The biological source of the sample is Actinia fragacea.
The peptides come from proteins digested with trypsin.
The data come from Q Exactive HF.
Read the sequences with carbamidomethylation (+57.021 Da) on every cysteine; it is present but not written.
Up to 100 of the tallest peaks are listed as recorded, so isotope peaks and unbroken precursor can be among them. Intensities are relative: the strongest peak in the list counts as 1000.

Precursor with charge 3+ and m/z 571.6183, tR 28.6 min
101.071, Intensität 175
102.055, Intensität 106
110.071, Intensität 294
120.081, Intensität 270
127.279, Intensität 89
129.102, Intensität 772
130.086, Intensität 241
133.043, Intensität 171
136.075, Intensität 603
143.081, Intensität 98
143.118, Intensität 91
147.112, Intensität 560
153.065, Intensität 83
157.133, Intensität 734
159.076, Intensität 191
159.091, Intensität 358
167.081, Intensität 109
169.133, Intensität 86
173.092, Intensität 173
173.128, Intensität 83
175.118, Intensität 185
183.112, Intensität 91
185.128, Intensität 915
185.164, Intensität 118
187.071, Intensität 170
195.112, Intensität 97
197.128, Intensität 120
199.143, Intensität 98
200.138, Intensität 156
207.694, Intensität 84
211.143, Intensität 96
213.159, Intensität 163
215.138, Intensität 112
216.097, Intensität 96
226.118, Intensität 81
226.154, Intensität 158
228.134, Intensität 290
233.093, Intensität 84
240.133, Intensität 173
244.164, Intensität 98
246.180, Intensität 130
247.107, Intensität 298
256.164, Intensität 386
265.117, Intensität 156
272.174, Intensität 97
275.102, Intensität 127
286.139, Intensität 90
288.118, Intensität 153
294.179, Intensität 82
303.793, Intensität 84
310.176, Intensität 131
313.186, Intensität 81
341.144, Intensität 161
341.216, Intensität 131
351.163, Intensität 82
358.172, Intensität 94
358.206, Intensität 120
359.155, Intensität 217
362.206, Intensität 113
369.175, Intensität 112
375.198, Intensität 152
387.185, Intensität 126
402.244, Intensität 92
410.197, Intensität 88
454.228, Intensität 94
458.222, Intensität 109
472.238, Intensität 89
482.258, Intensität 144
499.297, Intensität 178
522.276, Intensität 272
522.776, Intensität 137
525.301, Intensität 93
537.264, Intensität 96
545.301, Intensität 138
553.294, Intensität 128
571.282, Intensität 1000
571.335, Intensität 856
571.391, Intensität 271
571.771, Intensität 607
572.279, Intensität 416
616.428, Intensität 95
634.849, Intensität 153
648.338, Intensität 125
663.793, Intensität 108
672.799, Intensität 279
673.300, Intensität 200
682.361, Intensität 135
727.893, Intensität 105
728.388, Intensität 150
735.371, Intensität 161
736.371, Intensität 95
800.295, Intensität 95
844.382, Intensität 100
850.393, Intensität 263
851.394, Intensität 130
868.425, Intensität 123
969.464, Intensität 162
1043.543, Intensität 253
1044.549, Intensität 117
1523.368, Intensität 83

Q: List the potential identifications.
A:
1) ALALGGTCTGEHGIGNGK - high

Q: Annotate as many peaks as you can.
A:
y1 147.112
y4 375.198
y6 545.301
y7 682.361
y9 868.425
y10 969.464
y14²⁺ 672.799
b2 185.128
b3 256.164
y1-H2O 129.102
y1-NH3 130.086
y4-NH3 358.172
y14-H2O²⁺ 663.793
a2 157.133
GGT internal 216.097
LGG internal 228.134
TGE internal 288.118
immonium E 102.055
immonium H 110.071
immonium C(cam) 133.043
y14²⁺ isotope 673.300

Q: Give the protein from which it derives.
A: D-lactate dehydrogenase (cytochrome) (LOC116286728, A0A6P8GY31, Actinia tenebrosa), residues 306 to 323.